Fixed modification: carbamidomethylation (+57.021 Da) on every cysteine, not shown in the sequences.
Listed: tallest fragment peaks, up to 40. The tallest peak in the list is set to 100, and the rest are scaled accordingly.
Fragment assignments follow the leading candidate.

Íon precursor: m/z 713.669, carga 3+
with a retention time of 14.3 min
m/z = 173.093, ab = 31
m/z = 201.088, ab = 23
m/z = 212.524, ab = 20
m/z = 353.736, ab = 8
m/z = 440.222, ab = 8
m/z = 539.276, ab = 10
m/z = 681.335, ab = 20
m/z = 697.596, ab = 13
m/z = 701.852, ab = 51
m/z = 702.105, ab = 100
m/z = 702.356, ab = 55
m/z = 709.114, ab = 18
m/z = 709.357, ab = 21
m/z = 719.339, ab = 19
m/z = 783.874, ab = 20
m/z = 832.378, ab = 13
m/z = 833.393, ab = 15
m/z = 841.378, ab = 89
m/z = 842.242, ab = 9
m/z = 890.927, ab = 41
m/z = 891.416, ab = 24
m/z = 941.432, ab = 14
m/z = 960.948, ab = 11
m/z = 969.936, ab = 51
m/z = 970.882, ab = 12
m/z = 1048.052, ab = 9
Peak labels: 173.093 [a_2], 201.088 [b_2], 440.222 [b_5-H2O], 719.339 [y_14^2], 783.874 [y_15^2], 832.378 [y_16-H2O^2], 841.378 [y_16^2], 941.432 [y_18^2], 960.948 [y_19-H2O^2], 969.936 [y_19^2]
Candidates, best first:
#1 AEGTVN(deam)EGRPESDAADHTGPK [90%]
Modified residues: deamidation on N6
Bond coverage: 5 of 20
Protein: Mitochondrial assembly of ribosomal large subunit protein 1 (MALSU1, Q96EH3)
Protein positions: 71-91
Protein's organism: Homo sapiens
Stretches of unproven order: A1-E2, T4-V5, G8-K21

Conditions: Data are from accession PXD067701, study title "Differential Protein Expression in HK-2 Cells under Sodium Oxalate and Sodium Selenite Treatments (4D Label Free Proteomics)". Species: Homo sapiens. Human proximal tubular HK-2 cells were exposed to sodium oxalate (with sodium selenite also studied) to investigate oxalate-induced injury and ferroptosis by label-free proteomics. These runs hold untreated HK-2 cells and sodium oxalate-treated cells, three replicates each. Experimental condition: strain: HK-2; material: cells; treatment: sodium oxalate. Proteolysis was carried out with trypsin. Instrument = Q Exactive; fragmentation = HCD.